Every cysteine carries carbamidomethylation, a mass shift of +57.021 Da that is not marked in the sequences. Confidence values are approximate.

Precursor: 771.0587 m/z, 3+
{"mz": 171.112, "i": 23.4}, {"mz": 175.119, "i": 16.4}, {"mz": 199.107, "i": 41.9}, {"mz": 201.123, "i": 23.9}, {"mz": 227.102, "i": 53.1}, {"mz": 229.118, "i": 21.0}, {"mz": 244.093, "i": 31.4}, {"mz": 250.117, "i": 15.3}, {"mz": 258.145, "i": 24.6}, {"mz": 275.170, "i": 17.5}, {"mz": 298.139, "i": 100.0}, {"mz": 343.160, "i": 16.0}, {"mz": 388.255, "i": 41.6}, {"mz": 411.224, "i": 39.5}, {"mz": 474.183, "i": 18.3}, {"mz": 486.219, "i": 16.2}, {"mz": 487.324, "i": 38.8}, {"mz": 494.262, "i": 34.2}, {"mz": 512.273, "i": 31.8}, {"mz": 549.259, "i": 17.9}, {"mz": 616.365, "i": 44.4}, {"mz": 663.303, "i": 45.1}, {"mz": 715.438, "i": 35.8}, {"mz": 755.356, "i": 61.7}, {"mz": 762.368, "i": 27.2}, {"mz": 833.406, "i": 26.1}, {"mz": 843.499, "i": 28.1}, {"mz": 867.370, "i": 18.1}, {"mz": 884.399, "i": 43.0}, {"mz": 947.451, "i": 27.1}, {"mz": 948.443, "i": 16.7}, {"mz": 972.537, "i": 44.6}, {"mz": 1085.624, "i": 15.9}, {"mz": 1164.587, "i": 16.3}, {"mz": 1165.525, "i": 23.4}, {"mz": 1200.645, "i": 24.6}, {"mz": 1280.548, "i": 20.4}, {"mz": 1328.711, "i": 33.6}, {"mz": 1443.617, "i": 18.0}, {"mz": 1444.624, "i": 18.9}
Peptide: [Delta:H(2)C(2)]-EAALTNEEVGADLEQVEVLQK, probability 0.90
Modified residues: an acetaldehyde adduct on the N-terminus; Precursor error: -2.1 ppm; Share of listed intensity explained: 74%; Backbone bonds with an ion: 16 of 20; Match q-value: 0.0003; Protein match: Spectrin alpha chain, non-erythrocytic 1 (Sptan1, P16546); Protein positions: 1111-1131; Organism: Mus musculus; Stretches of unproven order: E1-A2, N6-E7, G10-A11, Q20-K21
Fragment annotation:
{"mz": 171.112, "i": 23.4} unassigned, {"mz": 175.119, "i": 16.4} unassigned, {"mz": 199.107, "i": 41.9} a2, {"mz": 201.123, "i": 23.9} int(EV-CO), {"mz": 227.102, "i": 53.1} b2, {"mz": 229.118, "i": 21.0} int(EV), {"mz": 244.093, "i": 31.4} int(NE), {"mz": 250.117, "i": 15.3} unassigned, {"mz": 258.145, "i": 24.6} y2-NH3, {"mz": 275.170, "i": 17.5} y2, {"mz": 298.139, "i": 100.0} b3, {"mz": 343.160, "i": 16.0} int(VGAD), {"mz": 388.255, "i": 41.6} y3, {"mz": 411.224, "i": 39.5} b4, {"mz": 474.183, "i": 18.3} int(TNEE), {"mz": 486.219, "i": 16.2} int(DLEQ), {"mz": 487.324, "i": 38.8} y4, {"mz": 494.262, "i": 34.2} b5-H2O, {"mz": 512.273, "i": 31.8} b5, {"mz": 549.259, "i": 17.9} unassigned, {"mz": 616.365, "i": 44.4} y5, {"mz": 663.303, "i": 45.1} unassigned, {"mz": 715.438, "i": 35.8} y6, {"mz": 755.356, "i": 61.7} b7, {"mz": 762.368, "i": 27.2} unassigned, {"mz": 833.406, "i": 26.1} unassigned, {"mz": 843.499, "i": 28.1} y7, {"mz": 867.370, "i": 18.1} b8-NH3, {"mz": 884.399, "i": 43.0} b8, {"mz": 947.451, "i": 27.1} unassigned, {"mz": 948.443, "i": 16.7} unassigned, {"mz": 972.537, "i": 44.6} y8, {"mz": 1085.624, "i": 15.9} y9, {"mz": 1164.587, "i": 16.3} unassigned, {"mz": 1165.525, "i": 23.4} unassigned, {"mz": 1200.645, "i": 24.6} y10, {"mz": 1280.548, "i": 20.4} unassigned, {"mz": 1328.711, "i": 33.6} y12, {"mz": 1443.617, "i": 18.0} unassigned, {"mz": 1444.624, "i": 18.9} unassigned

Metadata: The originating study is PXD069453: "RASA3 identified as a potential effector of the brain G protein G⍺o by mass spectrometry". The sample analysed here came from Mus musculus. Sample details: material: whole brain lysate immunoprecipitate; treatment: control IgG IP; extract: gel plug in-gel tryptic digest. Proteolysis: trypsin. Mass spectrometer used: Q Exactive Plus.